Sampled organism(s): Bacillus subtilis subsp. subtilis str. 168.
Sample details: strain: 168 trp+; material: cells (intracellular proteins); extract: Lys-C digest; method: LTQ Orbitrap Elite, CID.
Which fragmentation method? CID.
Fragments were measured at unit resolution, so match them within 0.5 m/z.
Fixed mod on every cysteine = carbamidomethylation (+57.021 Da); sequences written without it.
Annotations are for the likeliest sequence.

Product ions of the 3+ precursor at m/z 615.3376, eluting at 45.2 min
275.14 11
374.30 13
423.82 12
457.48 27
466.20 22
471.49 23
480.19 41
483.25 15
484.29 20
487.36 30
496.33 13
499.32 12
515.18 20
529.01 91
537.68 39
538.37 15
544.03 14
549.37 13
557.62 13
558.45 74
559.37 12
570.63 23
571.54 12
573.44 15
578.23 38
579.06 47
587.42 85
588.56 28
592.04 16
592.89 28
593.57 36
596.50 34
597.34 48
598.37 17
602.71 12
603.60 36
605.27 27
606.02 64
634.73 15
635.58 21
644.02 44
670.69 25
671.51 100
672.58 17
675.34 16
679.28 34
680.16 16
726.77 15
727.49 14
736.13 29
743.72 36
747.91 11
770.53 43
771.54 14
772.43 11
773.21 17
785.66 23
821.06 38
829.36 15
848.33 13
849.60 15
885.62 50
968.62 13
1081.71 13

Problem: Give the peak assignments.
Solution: y3 (275.14) | y4 (374.30) | y5 (487.36) | y6 (558.45) | y7 (671.51) | y8 (770.53) | y9 (885.62) | y16+++ (544.03) | b9++ (480.19) | b10++ (537.68) | b11++ (587.42) | b12++ (644.02) | b13++ (679.28) | b14++ (736.13) | b15++ (785.66) | b16++ (821.06) | b8-NH3 (829.36) | b17++ or y17-H2O++ (849.60) | y6 isotope (559.37) | y7 isotope (672.58) | y8 isotope (771.54)

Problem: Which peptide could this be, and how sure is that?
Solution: QSHHELGGLDVLALVAGK (very high, 99%)